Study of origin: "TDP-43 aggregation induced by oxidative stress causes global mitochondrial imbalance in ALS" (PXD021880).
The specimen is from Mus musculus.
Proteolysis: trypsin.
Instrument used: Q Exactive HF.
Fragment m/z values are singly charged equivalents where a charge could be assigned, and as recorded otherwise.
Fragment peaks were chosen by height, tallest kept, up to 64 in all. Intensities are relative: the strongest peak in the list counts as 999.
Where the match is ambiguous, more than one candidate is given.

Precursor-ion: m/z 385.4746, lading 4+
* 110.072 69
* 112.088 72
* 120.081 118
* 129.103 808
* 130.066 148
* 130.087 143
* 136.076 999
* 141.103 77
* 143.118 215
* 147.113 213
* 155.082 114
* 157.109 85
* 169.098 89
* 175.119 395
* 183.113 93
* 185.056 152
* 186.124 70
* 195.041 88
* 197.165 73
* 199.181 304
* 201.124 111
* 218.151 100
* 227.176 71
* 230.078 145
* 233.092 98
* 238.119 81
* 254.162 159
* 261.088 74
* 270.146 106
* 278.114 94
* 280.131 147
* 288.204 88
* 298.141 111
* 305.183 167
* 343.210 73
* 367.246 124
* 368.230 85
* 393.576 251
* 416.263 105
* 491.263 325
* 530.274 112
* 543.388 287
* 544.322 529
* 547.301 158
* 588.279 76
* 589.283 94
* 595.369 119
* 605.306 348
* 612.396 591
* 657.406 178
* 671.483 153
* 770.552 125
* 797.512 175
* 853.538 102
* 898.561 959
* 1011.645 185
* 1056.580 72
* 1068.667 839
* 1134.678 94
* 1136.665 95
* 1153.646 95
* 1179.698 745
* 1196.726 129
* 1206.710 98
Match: DNIQGITK[Carbamidomethyl]PAIRR
Assignment confidence: 75%
Could also be: other (prob. 25%)
Observed mass: 1537.869 Da
Fragment assignments:
* 110.072 69 unknown
* 112.088 72 Imm-R-NH3
* 120.081 118 unknown
* 129.103 808 unknown
* 130.066 148 unknown
* 130.087 143 unknown
* 136.076 999 unknown
* 141.103 77 unknown
* 143.118 215 unknown
* 147.113 213 unknown
* 155.082 114 unknown
* 157.109 85 y1-H2O
* 169.098 89 unknown
* 175.119 395 y1
* 183.113 93 unknown
* 185.056 152 unknown
* 186.124 70 unknown
* 195.041 88 unknown
* 197.165 73 unknown
* 199.181 304 unknown
* 201.124 111 unknown
* 218.151 100 unknown
* 227.176 71 unknown
* 230.078 145 b2
* 233.092 98 unknown
* 238.119 81 unknown
* 254.162 159 unknown
* 261.088 74 unknown
* 270.146 106 unknown
* 278.114 94 unknown
* 280.131 147 unknown
* 288.204 88 unknown
* 298.141 111 unknown
* 305.183 167 unknown
* 343.210 73 unknown
* 367.246 124 unknown
* 368.230 85 unknown
* 393.576 251 unknown
* 416.263 105 unknown
* 491.263 325 unknown
* 530.274 112 unknown
* 543.388 287 unknown
* 544.322 529 unknown
* 547.301 158 unknown
* 588.279 76 unknown
* 589.283 94 unknown
* 595.369 119 y5-NH3
* 605.306 348 unknown
* 612.396 591 y5
* 657.406 178 unknown
* 671.483 153 unknown
* 770.552 125 unknown
* 797.512 175 y6
* 853.538 102 unknown
* 898.561 959 y7
* 1011.645 185 y8
* 1056.580 72 unknown
* 1068.667 839 y9
* 1134.678 94 unknown
* 1136.665 95 unknown
* 1153.646 95 unknown
* 1179.698 745 y10-NH3
* 1196.726 129 y10
* 1206.710 98 unknown